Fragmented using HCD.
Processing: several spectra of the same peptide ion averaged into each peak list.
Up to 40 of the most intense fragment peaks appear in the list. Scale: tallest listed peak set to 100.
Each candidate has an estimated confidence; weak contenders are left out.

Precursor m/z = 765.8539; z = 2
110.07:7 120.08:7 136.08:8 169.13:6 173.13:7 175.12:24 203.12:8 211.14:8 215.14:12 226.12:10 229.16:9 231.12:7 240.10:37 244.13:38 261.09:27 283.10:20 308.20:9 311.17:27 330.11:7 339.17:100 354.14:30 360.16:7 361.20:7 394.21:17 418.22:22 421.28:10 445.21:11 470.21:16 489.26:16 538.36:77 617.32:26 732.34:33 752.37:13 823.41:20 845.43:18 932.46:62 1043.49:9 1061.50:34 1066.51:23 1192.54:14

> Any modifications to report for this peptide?
Yes. The peptide carries the following: cyclisation to pyroglutamate on Q1.

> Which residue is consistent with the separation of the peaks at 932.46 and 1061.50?
The spacing comes out at 129.04. That corresponds to glutamate (E), residue mass 129.04.

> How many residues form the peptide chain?
13 residues in total.

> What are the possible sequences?
Q(-17.03)QVMESLDQAGWR
Estimated probability: 0.99

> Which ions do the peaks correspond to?
339.17: b3; 932.46: y8; 240.10: b2; 1061.50: y9; 732.34: y6; 311.17: a3; 261.09: ME internal; 617.32: y5; 175.12: y1; 418.22: y3; 845.43: y7; 489.26: y4; 470.21: b4; 1192.54: y10; 1043.49: y9-H2O; 203.12: VM-CO internal; 231.12: VM internal; 361.20: y2; 360.16: VME internal

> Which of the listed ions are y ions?
y1, y2, y3, y4, y5, y6, y7, y8, y9 and y10.

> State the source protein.
RNA polymerase-associated protein RapA (rapA, P60240), residues 944 to 956.

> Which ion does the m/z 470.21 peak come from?
The identity of the m/z 470.21 peak is b4: the first 4 residues (QQVM), charge 1+.

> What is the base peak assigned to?
You are looking at b3 at m/z 339.17, which corresponds to the first 3 residues (QQV), charge 1+.